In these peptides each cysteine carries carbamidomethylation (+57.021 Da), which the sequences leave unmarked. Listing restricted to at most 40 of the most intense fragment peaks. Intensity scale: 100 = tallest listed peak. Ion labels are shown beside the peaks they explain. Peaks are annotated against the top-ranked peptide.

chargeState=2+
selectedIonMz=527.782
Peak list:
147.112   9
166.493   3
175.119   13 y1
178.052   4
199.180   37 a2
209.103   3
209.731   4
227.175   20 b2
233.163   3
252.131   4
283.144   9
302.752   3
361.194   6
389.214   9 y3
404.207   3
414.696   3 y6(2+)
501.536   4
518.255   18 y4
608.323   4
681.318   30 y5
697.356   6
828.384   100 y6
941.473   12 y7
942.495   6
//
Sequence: ILFYEVDR
Assignment confidence: 0.99
Next best: none
PTMs: none
Chemical formula: C50H75N11O14
Monoisotopic mass: 1053.5495 Da
Explained intensity: 77%
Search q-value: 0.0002
Protein match: Tetratricopeptide repeat protein (SAMN05444388_102435, A0A1M5J9F8)
Residues: 122-129
Residues whose order the peaks leave open: V6-D7

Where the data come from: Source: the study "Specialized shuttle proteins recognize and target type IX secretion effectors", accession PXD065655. Sample: Flavobacterium johnsoniae. The sample: strain: CJ1827 (streptomycin-resistant derivative of ATCC 17061); material: cell lysate; medium: Casitone Yeast Extract (CYE); extract: anti-GFP co-immunoprecipitation after DSSO cross-linking. Cleaved with trypsin. Spectra from Q Exactive Plus. These are deconvoluted peaks, so an ion of higher charge, the precursor included, can appear at its 1+ m/z.